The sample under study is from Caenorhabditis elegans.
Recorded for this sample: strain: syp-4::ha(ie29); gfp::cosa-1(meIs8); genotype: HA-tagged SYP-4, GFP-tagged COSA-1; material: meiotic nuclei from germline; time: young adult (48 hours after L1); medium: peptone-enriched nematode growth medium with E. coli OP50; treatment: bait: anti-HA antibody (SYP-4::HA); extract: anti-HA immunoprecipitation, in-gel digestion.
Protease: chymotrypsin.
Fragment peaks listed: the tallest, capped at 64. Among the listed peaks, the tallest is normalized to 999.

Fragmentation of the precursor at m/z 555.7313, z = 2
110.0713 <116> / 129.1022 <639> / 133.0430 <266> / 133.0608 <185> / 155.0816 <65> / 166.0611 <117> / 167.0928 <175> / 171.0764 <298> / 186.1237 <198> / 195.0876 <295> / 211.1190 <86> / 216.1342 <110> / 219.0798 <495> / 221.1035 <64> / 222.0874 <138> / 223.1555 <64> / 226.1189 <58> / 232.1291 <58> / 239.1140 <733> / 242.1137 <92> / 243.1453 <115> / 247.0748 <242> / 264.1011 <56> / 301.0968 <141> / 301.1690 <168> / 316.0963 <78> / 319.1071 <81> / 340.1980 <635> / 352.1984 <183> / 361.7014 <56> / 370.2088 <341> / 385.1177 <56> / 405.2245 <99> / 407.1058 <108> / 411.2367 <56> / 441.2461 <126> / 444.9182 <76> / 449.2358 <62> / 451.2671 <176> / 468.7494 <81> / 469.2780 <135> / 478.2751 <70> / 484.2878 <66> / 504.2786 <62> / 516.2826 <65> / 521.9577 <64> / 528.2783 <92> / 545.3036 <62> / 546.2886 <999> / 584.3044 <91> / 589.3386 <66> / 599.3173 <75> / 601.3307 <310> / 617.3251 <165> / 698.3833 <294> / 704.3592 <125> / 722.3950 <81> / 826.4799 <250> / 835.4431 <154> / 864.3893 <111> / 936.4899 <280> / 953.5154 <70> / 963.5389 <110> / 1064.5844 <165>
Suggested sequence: DMC(cam)SAPGGKTS, almost certain, 99%
Chemical formula: C42H71N13O18S2
Share of listed intensity explained: 35%
Bond coverage: 5 of 10
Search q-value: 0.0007
Source protein: 26S rRNA (cytosine-C(5))-methyltransferase nsun-1 (nsun-1, Q9TYV5)
Organism: Caenorhabditis elegans
Observed mass: 1109.448 Da
Specificity: one end was not made by the enzyme
Order not fixed by the main ion series: D1-M2, G7-S11
Annotation:
m/z 546.2886: y6
m/z 340.1980: int PGGK
m/z 219.0798: a2
m/z 133.0430: immonium C(cam)
m/z 247.0748: b2
m/z 617.3251: y7
m/z 301.0968: int C(cam)SA-H2O
m/z 441.2461: int PGGKT
m/z 704.3592: y8
m/z 243.1453: int GGK
m/z 864.3893: y9
m/z 407.1058: b3
m/z 528.2783: y6-H2O
m/z 319.1071: int C(cam)SA
m/z 599.3173: y7-H2O
m/z 449.2358: y5
m/z 226.1189: int APG